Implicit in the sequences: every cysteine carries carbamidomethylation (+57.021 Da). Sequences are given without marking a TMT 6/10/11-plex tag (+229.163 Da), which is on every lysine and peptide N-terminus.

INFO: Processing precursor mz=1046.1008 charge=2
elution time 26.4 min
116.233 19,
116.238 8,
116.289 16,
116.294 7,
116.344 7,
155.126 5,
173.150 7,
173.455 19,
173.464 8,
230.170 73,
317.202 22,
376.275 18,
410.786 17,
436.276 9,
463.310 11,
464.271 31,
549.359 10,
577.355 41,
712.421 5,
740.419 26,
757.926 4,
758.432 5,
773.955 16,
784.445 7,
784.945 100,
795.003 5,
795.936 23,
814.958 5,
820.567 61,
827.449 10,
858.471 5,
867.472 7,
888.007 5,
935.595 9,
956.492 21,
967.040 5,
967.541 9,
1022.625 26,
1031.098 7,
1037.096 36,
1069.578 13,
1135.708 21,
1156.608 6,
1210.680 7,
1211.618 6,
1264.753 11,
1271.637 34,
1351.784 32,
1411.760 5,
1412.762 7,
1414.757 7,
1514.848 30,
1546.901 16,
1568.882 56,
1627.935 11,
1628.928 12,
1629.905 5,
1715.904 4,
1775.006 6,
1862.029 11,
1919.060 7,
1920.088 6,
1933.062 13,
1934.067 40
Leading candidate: SFLYSELSNKSK picked at isotope +1
How sure: fairly high, 90%
Matched intensity: 36%
Bonds covered: 11 of 11
Measured neutral mass: 2090.187 Da (M+1 peak)
Marked peaks: 230.17 = tag ion; 820.57 = y3; 577.36 = b3; 1037.10 = precursor-NH3^2; 464.27 = b2; 740.42 = b4; 317.20 = b1; 956.49 = b6; 376.28 = y1; 1069.58 = b7; 463.31 = y2; 827.45 = b5; 549.36 = a3; 436.28 = a2; 1156.61 = b8; 712.42 = a4

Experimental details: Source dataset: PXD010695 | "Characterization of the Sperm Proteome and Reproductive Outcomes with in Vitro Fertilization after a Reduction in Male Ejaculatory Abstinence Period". Taxonomy: Homo sapiens. Experimental condition: material: sperm from semen; clinical group: normal. Digestion: trypsin. MS/MS on Orbitrap Fusion, fragmentation by HCD.